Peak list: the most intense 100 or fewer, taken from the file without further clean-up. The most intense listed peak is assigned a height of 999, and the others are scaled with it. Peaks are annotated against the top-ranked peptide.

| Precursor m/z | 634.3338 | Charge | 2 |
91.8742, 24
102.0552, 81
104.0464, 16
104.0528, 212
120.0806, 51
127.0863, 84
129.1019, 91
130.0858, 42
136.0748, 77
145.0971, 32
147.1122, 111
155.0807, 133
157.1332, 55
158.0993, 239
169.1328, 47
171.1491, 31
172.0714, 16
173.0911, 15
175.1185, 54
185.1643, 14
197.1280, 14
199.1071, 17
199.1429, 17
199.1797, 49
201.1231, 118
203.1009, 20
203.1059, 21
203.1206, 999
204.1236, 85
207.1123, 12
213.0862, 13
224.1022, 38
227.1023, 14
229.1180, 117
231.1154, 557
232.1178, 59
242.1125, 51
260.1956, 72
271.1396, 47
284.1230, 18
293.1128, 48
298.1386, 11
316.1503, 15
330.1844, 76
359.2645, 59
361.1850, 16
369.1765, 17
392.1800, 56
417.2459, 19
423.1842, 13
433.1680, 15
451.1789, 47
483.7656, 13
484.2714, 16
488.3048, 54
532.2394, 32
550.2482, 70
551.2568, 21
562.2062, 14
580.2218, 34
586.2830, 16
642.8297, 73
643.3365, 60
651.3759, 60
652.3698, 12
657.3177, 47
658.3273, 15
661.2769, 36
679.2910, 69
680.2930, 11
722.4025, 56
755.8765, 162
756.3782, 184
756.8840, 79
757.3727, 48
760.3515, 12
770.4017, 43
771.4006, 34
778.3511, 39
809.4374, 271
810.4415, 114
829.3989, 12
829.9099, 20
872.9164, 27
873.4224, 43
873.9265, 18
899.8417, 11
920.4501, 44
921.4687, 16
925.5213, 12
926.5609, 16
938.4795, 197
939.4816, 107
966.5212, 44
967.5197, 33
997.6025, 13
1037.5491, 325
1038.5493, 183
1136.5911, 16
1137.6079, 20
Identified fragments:
147.1122: y1 +K
260.1956: y2 +I
359.2645: y3 +V
488.3048: y4 +E
651.3759: y5 +Y
722.4025: y6 +A
809.4374: y7 +S
938.4795: y8 +E
1037.5491: y9 +V
231.1154: b2 +MV
330.1844: b3 +V
129.1019: y1-H2O
130.0858: y1-NH3
203.1206: a2
171.1491: int VV-CO
199.1429: int VV
201.1231: int VE-CO
229.1180: int VE
293.1128: int YE
298.1386: int VES-H2O
316.1503: int VES
392.1800: int YEV
451.1789: int ESAY
102.0552: imm E
104.0528: imm M
136.0748: imm Y
204.1236: a2 13C
232.1178: b2 13C
810.4415: y7 13C
939.4816: y8 13C
1038.5493: y9 13C
Candidate peptides:
* MVVESAYEVIK | confident, 99%
Molecular formula: C57H94N12O18S
Backbone bonds with an ion: 9 of 10
Source protein: L-lactate dehydrogenase B chain (LDHB, P07195)
Species: Homo sapiens
Precursor neutral mass: 1266.653 Da

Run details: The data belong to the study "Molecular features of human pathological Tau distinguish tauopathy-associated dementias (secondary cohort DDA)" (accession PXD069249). Sample source (organism): Homo sapiens. Recorded for this sample: material: brain tissue, Brodmann area 39; extract: sarkosyl-insoluble fraction; clinical group: Pick's disease. Enzymatic digestion was performed using trypsin. Fragmentation by HCD; spectra measured on Q Exactive HF.